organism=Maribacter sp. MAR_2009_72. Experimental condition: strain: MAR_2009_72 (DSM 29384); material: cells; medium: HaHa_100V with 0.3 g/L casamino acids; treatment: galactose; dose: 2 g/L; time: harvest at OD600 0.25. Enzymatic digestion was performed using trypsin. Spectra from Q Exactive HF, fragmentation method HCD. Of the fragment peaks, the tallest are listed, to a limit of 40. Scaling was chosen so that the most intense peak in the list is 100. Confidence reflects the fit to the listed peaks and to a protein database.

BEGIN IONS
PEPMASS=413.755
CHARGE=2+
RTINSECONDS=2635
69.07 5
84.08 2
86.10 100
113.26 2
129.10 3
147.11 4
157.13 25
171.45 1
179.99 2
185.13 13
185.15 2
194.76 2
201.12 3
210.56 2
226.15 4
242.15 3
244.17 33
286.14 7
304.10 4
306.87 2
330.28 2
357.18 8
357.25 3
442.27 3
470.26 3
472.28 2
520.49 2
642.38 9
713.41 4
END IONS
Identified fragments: {"K-NH3 immonium": 84.08, "L/I immonium": 86.10, "y1-H2O": 129.10, "y1": 147.11, "a2": 157.13, "b2": 185.13, "y2-H2O": 226.15, "b3": 242.15, "y2": 244.17, "int GID": 286.14, "int AGID": 357.18, "y3": 357.25, "a5": 442.27, "b5": 470.26, "y4": 472.28, "y6": 642.38, "y7": 713.41}
Potential peptides:
- IAGIDIPK, 0.99
Modifications: none | Calculated monoisotopic mass: 825.4960 Da | Bonds covered: 7 of 7 | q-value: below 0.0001 | Measured neutral mass: 825.495 Da | Order not shown by the fragments: none